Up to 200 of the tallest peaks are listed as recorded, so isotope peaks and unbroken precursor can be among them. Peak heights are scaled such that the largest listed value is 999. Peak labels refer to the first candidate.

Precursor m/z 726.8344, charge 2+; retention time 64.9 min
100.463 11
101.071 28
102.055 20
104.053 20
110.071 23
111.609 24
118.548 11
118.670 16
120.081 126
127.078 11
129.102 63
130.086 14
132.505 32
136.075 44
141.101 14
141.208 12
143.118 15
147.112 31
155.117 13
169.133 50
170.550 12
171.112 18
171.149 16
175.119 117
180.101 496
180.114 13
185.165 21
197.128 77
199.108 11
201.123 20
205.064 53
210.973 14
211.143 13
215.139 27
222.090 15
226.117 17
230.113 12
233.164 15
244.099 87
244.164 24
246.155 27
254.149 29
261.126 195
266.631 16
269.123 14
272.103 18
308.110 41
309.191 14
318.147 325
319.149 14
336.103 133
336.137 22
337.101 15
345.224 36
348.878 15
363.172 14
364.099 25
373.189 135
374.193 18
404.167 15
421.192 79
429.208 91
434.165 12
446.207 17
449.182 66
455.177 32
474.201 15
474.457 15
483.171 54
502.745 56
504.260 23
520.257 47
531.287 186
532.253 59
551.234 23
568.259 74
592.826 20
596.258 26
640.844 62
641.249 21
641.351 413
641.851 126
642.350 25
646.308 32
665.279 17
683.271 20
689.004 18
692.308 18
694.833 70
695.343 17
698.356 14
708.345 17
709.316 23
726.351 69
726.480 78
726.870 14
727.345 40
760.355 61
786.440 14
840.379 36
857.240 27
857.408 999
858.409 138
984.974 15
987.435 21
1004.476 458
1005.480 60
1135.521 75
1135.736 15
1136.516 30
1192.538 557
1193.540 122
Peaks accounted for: y(1) at 175.119, y(2) at 246.155, y(3) at 345.224, y(5) at 531.287, y(6) at 646.308, y(7) at 760.355, y(8) at 857.408, y(8)^2 at 429.208, y(9) at 1004.476, y(9)^2 at 502.745, y(10) at 1135.521, y(10)^2 at 568.259, y(11) at 1192.538, b(2) at 261.126, b(3) at 318.147, b(4) at 449.182, b(5) at 596.258, y(8)-NH3 at 840.379, b(2)-CH4SO at 197.128, b(3)-CH4SO at 254.149, b(5)-CH4SO at 532.253, a(4) at 421.192, parent-CH4SO^2 at 694.833, VA-CO internal at 143.118, VA internal at 171.112, M[Oxidation]G internal at 205.064, M[Oxidation]GM internal at 336.103, GMF internal at 336.137, M[Oxidation]GMF internal at 483.171, immonium E at 102.055, immonium M at 104.053, immonium F at 120.081, b(3)+i at 319.149, y(8)+i at 858.409, y(9)+i at 1005.480, y(10)+i at 1136.516, y(11)+i at 1193.540
Possible sequences: {"LM[Oxidation]GMFPNDGEVAR": "99%"}
Modified residues: oxidation on M2
Mass error: +0.4 ppm
Explained intensity: 62%
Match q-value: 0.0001
Protein match: NADH-ubiquinone oxidoreductase 21kDa subunit N-terminal domain-containing protein (MARPO_0008s0024, A0A2R6XMI3)
Taxon: Marchantia polymorpha

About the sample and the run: Sample from Marchantia polymorpha. Thalli with rhizoids ground, urea/DTT extraction, chloroform-methanol precipitation, trypsin digest; pooled library SCX StageTip fractionation; EASY-nLC 1200 C18 nanoLC, Q Exactive Plus, data-dependent Top15 HCD. Sample conditions: run type: fraction series; material: thallus with rhizoids; pooled conditions: Tak-1, Tak-2, Mpfer-1, Mpmri-1; extract: strong cation exchange fractionation; fraction: SCX fraction 7. Digested with trypsin. These are HCD spectra acquired on Q Exactive Plus.